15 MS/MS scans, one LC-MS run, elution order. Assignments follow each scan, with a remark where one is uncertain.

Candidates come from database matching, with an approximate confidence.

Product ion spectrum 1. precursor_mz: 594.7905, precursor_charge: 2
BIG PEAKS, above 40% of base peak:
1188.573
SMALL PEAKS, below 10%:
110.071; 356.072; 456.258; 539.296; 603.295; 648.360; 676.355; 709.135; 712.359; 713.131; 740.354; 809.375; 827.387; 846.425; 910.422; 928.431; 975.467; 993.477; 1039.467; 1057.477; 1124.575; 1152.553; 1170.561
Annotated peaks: 456.258 -> b4, 603.295 -> b5 +M(ox), 740.354 -> b6 +H, 827.387 -> b7 +S, 928.431 -> b8 +T, 1057.477 -> b9 +E, 539.296 -> b5-CH4SO, 676.355 -> b6-CH4SO, 809.375 -> b7-H2O, 910.422 -> b8-H2O, 993.477 -> b9-CH4SO, 1039.467 -> b9-H2O, 712.359 -> a6, 1188.573 -> parent, 110.071 -> imm H
Candidates: {"RLADM(ox)HSTEI": "99%"}

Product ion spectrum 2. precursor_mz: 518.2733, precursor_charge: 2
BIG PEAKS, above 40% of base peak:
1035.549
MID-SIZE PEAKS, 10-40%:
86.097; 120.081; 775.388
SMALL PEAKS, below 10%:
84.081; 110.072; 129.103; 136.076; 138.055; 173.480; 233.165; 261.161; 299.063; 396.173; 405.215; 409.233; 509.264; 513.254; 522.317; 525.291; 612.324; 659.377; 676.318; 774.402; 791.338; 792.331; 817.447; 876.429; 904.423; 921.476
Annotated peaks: 525.291 -> y5, 612.324 -> y6 +S, 775.388 -> y7 +Y, 261.161 -> b2 +FL, 233.165 -> a2, 509.264 -> parent-H2O(2+), 86.097 -> imm L/I, 110.072 -> imm H, 120.081 -> imm F, 136.076 -> imm Y
Candidates: {"FLYSGGHRV": "90%"}

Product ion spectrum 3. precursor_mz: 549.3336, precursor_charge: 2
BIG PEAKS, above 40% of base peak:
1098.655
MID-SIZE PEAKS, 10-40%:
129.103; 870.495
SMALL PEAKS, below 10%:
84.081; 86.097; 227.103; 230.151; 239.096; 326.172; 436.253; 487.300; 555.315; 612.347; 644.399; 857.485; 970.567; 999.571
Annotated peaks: 644.399 -> y6, 870.495 -> y8 +PE, 436.253 -> b4-H2O, 84.081 -> imm K-NH3, 86.097 -> imm L/I
Candidates: {"KVPEVTKPSL": "60%"}

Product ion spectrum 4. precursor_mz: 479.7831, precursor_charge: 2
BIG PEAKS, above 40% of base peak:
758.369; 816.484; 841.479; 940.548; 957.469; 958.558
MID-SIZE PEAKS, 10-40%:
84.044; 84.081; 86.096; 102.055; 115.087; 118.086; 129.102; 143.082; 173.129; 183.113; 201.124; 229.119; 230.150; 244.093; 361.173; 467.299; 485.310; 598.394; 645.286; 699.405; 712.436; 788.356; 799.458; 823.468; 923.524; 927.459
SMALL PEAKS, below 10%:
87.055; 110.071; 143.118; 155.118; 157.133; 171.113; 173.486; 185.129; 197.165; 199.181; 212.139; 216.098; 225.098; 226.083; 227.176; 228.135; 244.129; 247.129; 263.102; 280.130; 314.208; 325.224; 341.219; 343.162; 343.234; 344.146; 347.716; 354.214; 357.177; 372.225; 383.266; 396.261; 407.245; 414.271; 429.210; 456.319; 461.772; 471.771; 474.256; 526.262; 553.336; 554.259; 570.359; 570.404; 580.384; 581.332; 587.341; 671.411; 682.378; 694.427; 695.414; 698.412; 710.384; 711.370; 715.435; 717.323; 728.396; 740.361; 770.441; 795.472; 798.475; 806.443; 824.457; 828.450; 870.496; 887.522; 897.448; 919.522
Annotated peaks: 118.086 -> y1 +V, 247.129 -> y2 +E, 361.173 -> y3 +N, 474.256 -> y4 +I, 587.341 -> y5 +I, 715.435 -> y6 +K, 816.484 -> y7 +T, 887.522 -> y8 +A, 143.082 -> b2 +AA, 244.129 -> b3 +T, 372.225 -> b4 +K, 485.310 -> b5 +I, 598.394 -> b6 +I, 712.436 -> b7 +N, 841.479 -> b8 +E, 229.119 -> y2-H2O, 343.162 -> y3-H2O, 344.146 -> y3-NH3, 698.412 -> y6-NH3, 798.475 -> y7-H2O, 799.458 -> y7-NH3, 870.496 -> y8-NH3, 354.214 -> b4-H2O, 467.299 -> b5-H2O, 580.384 -> b6-H2O, 694.427 -> b7-H2O, 695.414 -> b7-NH3, 347.716 -> b7-H2O(2+), 823.468 -> b8-H2O, 824.457 -> b8-NH3, 115.087 -> a2, 958.558 -> parent, 199.181 -> internal-II-CO, 212.139 -> internal-TK-H2O, 216.098 -> internal-NE-CO, 226.083 -> internal-NE-H2O, 227.176 -> internal-II, 228.135 -> internal-IN, 230.150 -> internal-TK, 244.093 -> internal-NE, 325.224 -> internal-TKI-H2O, 341.219 -> internal-IIN, 343.234 -> internal-TKI, 357.177 -> internal-INE, 414.271 -> internal-ATKI, 456.319 -> internal-TKII, 84.044 -> imm E-H2O, 84.081 -> imm K-NH3, 86.096 -> imm L/I, 87.055 -> imm N, 102.055 -> imm E
Candidates: {"AATKIINEV": "99%"}
Apparently also in the isolation window: SILSESHSV, 2+, precursor 479.75. Ions: 201.124 -> b2, 314.208 -> b3, 429.210 -> y4, 645.286 -> y6, 758.369 -> y7

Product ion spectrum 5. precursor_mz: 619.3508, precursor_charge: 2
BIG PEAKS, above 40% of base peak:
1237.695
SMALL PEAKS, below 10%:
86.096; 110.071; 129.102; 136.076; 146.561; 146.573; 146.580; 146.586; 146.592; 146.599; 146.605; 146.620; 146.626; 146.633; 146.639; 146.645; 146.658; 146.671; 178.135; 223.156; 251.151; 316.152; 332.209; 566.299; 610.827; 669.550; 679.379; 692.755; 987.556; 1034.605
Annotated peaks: 987.556 -> y9, 251.151 -> b2 +HI, 566.299 -> b5 +VTD, 679.379 -> b6 +I, 1034.605 -> b9 +KNI, 332.209 -> b3-H2O, 223.156 -> a2, 610.827 -> parent-NH3(2+), 1237.695 -> parent, 86.096 -> imm L/I, 110.071 -> imm H
Candidates: {"HIVTDIKNINA": "90%"}

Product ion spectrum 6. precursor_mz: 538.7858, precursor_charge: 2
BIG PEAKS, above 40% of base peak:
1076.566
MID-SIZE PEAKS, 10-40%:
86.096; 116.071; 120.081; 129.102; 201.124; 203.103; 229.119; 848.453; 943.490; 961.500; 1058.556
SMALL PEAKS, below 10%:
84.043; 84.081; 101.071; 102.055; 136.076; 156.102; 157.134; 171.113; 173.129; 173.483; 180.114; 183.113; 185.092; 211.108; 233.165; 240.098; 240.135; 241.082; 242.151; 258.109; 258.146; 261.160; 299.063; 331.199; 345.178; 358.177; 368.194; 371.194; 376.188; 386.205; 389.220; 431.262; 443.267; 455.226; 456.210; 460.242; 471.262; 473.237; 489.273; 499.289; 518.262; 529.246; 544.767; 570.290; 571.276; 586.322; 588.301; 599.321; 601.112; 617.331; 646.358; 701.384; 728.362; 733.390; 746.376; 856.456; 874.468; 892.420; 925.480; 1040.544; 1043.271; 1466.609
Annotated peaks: 116.071 -> y1 +P, 203.103 -> y2 +S, 331.199 -> y3 +K, 460.242 -> y4 +E, 588.301 -> y5 +Q, 701.384 -> y6 +L, 848.453 -> y7 +F, 229.119 -> b2 +EV, 376.188 -> b3 +F, 489.273 -> b4 +L, 617.331 -> b5 +Q, 746.376 -> b6 +E, 874.468 -> b7 +K, 961.500 -> b8 +S, 185.092 -> y2-H2O, 570.290 -> y5-H2O, 571.276 -> y5-NH3, 211.108 -> b2-H2O, 358.177 -> b3-H2O, 471.262 -> b4-H2O, 599.321 -> b5-H2O, 728.362 -> b6-H2O, 856.456 -> b7-H2O, 943.490 -> b8-H2O, 102.055 -> a1, 201.124 -> a2, 1076.566 -> parent, 233.165 -> internal-FL-CO, 240.098 -> internal-QE-H2O, 240.135 -> internal-EK-H2O, 242.151 -> internal-LQ, 258.109 -> internal-QE, 258.146 -> internal-EK, 261.160 -> internal-FL, 345.178 -> internal-EKS, 368.194 -> internal-QEK-H2O, 371.194 -> internal-LQE, 386.205 -> internal-QEK, 389.220 -> internal-FLQ, 473.237 -> internal-QEKS, 499.289 -> internal-LQEK, 518.262 -> internal-FLQE, 84.043 -> imm E-H2O, 84.081 -> imm K-NH3, 86.096 -> imm L/I, 101.071 -> imm Q, 120.081 -> imm F
Candidates: {"EVFLQEKSP": "99%"}

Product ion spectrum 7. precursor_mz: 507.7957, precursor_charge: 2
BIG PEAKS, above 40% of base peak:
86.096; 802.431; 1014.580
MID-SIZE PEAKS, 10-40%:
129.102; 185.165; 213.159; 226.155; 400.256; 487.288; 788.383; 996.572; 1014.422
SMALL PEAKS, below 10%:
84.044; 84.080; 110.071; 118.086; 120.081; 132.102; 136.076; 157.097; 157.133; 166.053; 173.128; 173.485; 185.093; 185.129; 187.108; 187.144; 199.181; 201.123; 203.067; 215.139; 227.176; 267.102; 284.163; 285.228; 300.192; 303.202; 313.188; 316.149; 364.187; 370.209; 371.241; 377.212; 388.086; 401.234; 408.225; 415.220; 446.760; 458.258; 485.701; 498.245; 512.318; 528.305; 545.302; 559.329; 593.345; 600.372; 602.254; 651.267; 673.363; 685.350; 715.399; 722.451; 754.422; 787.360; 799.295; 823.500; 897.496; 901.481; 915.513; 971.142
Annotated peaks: 118.086 -> y1 +V, 303.202 -> y3 +KG, 400.256 -> y4 +P, 487.288 -> y5 +S, 600.372 -> y6 +I, 715.399 -> y7 +D, 802.431 -> y8 +S, 915.513 -> y9 +L, 458.258 -> y9(2+), 213.159 -> b2 +VL, 300.192 -> b3 +S, 415.220 -> b4 +D, 528.305 -> b5 +I, 897.496 -> b9, 157.097 -> y2-H2O, 185.165 -> a2, 1014.580 -> parent, 173.128 -> internal-LS-CO, 185.093 -> internal-SP, 201.123 -> internal-LS, 203.067 -> internal-SD, 226.155 -> internal-PK, 313.188 -> internal-SPK, 316.149 -> internal-LSD, 370.209 -> internal-SPKG, 84.080 -> imm K-NH3, 86.096 -> imm L/I
Candidates: {"VLSDISPKGV": "99%"}

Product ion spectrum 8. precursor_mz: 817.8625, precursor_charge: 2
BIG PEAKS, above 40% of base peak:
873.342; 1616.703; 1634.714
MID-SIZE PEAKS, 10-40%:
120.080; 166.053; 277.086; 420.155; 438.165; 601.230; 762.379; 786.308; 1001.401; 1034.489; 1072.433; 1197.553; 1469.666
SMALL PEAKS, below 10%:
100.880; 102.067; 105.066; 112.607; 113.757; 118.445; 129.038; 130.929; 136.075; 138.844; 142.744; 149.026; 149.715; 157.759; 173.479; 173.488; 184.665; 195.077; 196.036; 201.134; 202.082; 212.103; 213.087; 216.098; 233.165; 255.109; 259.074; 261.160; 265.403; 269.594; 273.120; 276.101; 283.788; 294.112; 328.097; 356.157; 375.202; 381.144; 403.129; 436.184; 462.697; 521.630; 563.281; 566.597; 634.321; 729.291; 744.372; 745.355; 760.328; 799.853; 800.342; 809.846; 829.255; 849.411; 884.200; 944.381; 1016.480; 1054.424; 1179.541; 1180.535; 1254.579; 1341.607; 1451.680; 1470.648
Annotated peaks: 166.053 -> y1 +M(ox), 294.112 -> y2 +Q, 381.144 -> y3 +S, 438.165 -> y4 +G, 601.230 -> y5 +Y, 729.291 -> y7 +GA, 786.308 -> y8 +G, 873.342 -> y9 +S, 944.381 -> y10 +A, 1001.401 -> y11 +G, 1072.433 -> y12 +A, 261.160 -> b2 +FL, 375.202 -> b3 +N, 563.281 -> b5 +ST, 634.321 -> b6 +A, 762.379 -> b8 +GA, 849.411 -> b9 +S, 1034.489 -> b12 +GGA, 1197.553 -> b13 +Y, 1254.579 -> b14 +G, 1341.607 -> b15 +S, 1469.666 -> b16 +Q, 276.101 -> y2-H2O, 277.086 -> y2-NH3, 420.155 -> y4-H2O, 1054.424 -> y12-H2O, 744.372 -> b8-H2O, 745.355 -> b8-NH3, 1016.480 -> b12-H2O, 1179.541 -> b13-H2O, 1180.535 -> b13-NH3, 233.165 -> a2, 1634.714 -> parent, 202.082 -> internal-NS, 216.098 -> internal-SQ, 255.109 -> internal-GSQ-H2O, 273.120 -> internal-GSQ, 436.184 -> internal-YGSQ, 120.080 -> imm F, 136.075 -> imm Y
Candidates: {"FLNSTAGASGGAYGSQM(ox)": "99%"}

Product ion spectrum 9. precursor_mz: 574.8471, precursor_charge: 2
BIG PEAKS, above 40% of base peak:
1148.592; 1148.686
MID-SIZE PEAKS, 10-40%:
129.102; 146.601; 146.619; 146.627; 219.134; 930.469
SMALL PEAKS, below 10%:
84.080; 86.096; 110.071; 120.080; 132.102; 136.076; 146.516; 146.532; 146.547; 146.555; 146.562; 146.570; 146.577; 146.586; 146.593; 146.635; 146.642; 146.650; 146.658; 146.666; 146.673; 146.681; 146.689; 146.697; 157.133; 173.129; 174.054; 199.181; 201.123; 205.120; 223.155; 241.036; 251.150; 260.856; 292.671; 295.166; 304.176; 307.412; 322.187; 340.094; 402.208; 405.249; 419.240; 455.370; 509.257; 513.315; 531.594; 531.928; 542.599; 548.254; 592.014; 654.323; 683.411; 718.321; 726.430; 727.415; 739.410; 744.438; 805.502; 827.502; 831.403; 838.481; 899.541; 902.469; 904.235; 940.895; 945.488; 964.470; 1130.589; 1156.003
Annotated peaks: 132.102 -> y1 +L, 295.166 -> y2 +Y, 827.502 -> y7, 251.150 -> b2 +HL, 322.187 -> b3 +A, 419.240 -> b4 +P, 726.430 -> b7 +PPL, 405.249 -> y3-H2O, 304.176 -> b3-H2O, 223.155 -> a2, 1148.686 -> parent, 84.080 -> imm K-NH3, 86.096 -> imm L/I, 110.071 -> imm H, 136.076 -> imm Y
Candidates: {"HLAPPPLKYL": "90%"}

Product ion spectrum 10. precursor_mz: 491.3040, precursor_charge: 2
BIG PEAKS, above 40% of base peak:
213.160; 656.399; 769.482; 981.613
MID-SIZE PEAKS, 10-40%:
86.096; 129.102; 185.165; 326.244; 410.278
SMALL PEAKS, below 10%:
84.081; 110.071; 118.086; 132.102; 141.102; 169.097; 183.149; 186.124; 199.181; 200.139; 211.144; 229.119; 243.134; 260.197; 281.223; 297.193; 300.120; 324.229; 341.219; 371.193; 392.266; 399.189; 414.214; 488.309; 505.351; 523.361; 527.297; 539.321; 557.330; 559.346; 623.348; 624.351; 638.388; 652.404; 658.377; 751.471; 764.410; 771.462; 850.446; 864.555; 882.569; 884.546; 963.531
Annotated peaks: 132.102 -> y1 +L, 260.197 -> y2 +K, 658.377 -> y6, 771.462 -> y7 +L, 884.546 -> y8 +L, 211.144 -> b2 +PL, 324.229 -> b3 +L, 183.149 -> a2, 84.081 -> imm K-NH3, 86.096 -> imm L/I
Candidates: {"PLLPSDVKL": "85%"}
Apparently also in the isolation window: VLLPAKLEV, 2+, precursor 491.32. Ions: 118.086 -> y1, 213.160 -> b2, 326.244 -> b3, 488.309 -> y4, 559.346 -> y5, 656.399 -> y6, 769.482 -> y7, 864.555 -> b8, 882.569 -> y8

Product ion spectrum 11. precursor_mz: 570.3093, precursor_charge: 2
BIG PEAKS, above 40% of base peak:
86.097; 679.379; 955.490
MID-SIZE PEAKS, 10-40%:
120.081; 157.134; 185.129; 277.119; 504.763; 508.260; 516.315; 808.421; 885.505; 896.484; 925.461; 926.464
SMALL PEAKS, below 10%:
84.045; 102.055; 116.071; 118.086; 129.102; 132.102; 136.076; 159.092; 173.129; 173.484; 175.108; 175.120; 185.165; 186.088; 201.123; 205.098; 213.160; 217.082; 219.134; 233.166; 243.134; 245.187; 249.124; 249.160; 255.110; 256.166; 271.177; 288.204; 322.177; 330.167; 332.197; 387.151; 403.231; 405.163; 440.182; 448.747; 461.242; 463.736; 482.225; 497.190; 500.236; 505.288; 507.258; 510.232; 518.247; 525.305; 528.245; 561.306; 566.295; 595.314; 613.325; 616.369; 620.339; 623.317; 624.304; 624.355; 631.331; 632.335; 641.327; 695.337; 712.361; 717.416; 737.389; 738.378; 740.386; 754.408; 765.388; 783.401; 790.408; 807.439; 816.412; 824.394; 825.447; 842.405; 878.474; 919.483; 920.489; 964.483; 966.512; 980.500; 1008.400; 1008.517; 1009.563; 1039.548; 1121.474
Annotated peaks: 132.102 -> y1 +L, 288.204 -> y2 +R, 403.231 -> y3 +D, 516.315 -> y4 +I, 679.379 -> y5 +Y, 808.421 -> y6 +E, 955.490 -> y7 +F, 185.129 -> b2 +AI, 332.197 -> b3 +F, 461.242 -> b4 +E, 624.304 -> b5 +Y, 737.389 -> b6 +I, 1008.517 -> b8 +DR, 504.763 -> b8(2+), 271.177 -> y2-NH3, 790.408 -> y6-H2O, 157.134 -> a2, 561.306 -> parent-H2O(2+), 249.124 -> internal-FE-CO, 277.119 -> internal-FE, 440.182 -> internal-FEY, 84.045 -> imm E-H2O, 86.097 -> imm L/I, 102.055 -> imm E, 120.081 -> imm F, 136.076 -> imm Y
Candidates: {"AIFEYIDRL": "99%"}
Apparently also in the isolation window: STSELIGQFGV, 2+, precursor 569.30. Ions: 118.086 -> y1, 175.108 -> y2, 322.177 -> y3, 405.163 -> b4, 507.258 -> y5, 518.247 -> b5, 620.339 -> y6, 631.331 -> b6, 816.412 -> b8

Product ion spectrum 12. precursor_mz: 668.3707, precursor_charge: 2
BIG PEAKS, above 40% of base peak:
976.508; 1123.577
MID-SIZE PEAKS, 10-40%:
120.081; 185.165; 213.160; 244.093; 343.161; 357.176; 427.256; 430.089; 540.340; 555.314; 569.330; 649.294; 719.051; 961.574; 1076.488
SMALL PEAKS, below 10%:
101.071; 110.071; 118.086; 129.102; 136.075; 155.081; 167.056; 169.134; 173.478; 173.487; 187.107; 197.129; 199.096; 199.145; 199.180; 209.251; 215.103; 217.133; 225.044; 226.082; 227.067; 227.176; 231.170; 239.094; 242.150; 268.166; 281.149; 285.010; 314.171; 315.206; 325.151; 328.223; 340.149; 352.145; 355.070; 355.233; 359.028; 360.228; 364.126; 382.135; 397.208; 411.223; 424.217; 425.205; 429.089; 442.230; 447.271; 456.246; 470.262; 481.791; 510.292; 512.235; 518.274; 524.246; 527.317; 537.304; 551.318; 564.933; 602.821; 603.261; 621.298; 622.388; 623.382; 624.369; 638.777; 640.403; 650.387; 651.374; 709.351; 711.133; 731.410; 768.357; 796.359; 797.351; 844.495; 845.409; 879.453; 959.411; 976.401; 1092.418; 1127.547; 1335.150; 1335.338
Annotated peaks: 231.170 -> y2 +VL, 328.223 -> y3 +P, 709.351 -> y6 +EDH, 879.453 -> y8 +GI, 976.508 -> y9 +P, 1123.577 -> y10 +F, 213.160 -> b2 +VL, 360.228 -> b3 +F, 602.821 -> b11(2+), 447.271 -> y4-H2O, 185.165 -> a2, 268.166 -> internal-PGI, 364.126 -> internal-EDH-H2O, 382.135 -> internal-EDH, 397.208 -> internal-PGIE, 512.235 -> internal-PGIED, 649.294 -> internal-PGIEDH, 110.071 -> imm H, 120.081 -> imm F
Candidates: {"VLFPGIEDHPVL": "99%"}

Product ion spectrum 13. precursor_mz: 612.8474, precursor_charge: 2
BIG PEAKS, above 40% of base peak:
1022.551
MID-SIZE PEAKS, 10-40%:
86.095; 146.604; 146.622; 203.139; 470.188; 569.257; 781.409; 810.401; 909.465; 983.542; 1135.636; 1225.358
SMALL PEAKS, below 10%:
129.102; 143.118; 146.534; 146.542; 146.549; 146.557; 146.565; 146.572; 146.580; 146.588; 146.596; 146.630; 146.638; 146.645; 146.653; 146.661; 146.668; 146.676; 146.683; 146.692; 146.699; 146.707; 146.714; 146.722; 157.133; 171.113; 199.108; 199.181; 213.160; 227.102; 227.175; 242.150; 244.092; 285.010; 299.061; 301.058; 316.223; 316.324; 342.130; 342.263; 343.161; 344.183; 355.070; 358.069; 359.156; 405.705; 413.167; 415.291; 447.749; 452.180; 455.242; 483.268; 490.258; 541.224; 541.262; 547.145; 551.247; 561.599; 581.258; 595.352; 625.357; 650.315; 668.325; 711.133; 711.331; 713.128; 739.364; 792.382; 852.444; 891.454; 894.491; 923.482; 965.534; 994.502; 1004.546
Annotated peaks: 203.139 -> y2 +LA, 316.223 -> y3 +L, 415.291 -> y4 +V, 983.542 -> y9, 171.113 -> b2 +GI, 242.150 -> b3 +A, 711.331 -> b7, 810.401 -> b8 +V, 909.465 -> b9 +V, 1022.551 -> b10 +L, 1135.636 -> b11 +L, 965.534 -> y9-H2O, 792.382 -> b8-H2O, 891.454 -> b9-H2O, 1004.546 -> b10-H2O, 143.118 -> a2, 199.108 -> internal-PE-CO, 199.181 -> internal-LL-CO, 213.160 -> internal-VL, 227.102 -> internal-PE, 227.175 -> internal-LL, 244.092 -> internal-DQ, 342.130 -> internal-PED, 343.161 -> internal-DQV, 413.167 -> internal-APED, 470.188 -> internal-PEDQ, 569.257 -> internal-PEDQV, 668.325 -> internal-PEDQVV, 86.095 -> imm L/I
Candidates: {"GIAPEDQVVLLA": "99%"}

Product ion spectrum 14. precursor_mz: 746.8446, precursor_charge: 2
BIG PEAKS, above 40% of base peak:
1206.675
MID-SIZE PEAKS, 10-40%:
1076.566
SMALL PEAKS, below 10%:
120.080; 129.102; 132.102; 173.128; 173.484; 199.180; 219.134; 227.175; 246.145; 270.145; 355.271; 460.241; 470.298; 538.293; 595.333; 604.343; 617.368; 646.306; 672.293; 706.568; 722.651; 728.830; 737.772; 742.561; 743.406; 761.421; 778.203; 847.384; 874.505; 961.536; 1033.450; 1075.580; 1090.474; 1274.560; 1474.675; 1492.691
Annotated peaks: 132.102 -> y1 +L, 219.134 -> y2 +S, 460.241 -> y5 +GPS, 646.306 -> y7 +GE, 227.175 -> b2 +LL, 847.384 -> b8, 1033.450 -> b10 +GE, 1090.474 -> b11 +G, 1274.560 -> b13 +PS, 199.180 -> a2, 1492.691 -> parent, 120.080 -> imm F
Candidates: {"LLFGDDDAGEGPSSL": "90%"}

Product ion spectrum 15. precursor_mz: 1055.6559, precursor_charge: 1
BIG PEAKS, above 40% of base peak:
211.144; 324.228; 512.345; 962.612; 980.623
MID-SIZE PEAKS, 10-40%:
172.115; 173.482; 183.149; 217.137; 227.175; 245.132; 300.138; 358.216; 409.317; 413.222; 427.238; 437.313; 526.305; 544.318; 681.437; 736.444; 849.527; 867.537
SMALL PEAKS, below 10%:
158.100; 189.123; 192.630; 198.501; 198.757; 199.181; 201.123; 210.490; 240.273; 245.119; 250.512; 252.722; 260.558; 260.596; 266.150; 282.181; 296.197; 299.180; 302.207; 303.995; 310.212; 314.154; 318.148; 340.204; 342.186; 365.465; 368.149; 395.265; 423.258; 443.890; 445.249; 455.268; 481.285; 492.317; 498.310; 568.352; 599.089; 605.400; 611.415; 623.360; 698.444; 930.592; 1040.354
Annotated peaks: 189.123 -> y2 +LG, 302.207 -> y3 +L, 512.345 -> y5 +PL, 611.415 -> y6 +V, 698.444 -> y7 +S, 245.132 -> b2 +ML, 358.216 -> b3 +L, 445.249 -> b4 +S, 544.318 -> b5 +V, 867.537 -> b8 +PLL, 980.623 -> b9 +L, 526.305 -> b5-H2O, 623.360 -> b6-H2O, 736.444 -> b7-H2O, 849.527 -> b8-H2O, 962.612 -> b9-H2O, 217.137 -> a2, 183.149 -> internal-PL-CO, 199.181 -> internal-LL-CO, 201.123 -> internal-LS, 211.144 -> internal-PL, 227.175 -> internal-LL, 310.212 -> internal-VPL, 324.228 -> internal-PLL, 437.313 -> internal-PLLL
Candidates: {"MLLSVPLLLG": "99%"}

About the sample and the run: Species: Homo sapiens. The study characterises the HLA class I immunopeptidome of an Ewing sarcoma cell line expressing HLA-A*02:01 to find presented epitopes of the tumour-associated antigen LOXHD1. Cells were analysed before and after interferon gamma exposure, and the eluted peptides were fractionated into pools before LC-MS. Recorded for this sample: run type: fraction series; strain: SK-N-MC expressing HLA-A*02:01; material: cells; health: Ewing sarcoma; treatment: untreated; extract: HLA class I peptides (bb7.2 immunoprecipitation); fraction: 6. Digestion enzyme: none used. These spectra were measured on Orbitrap Fusion.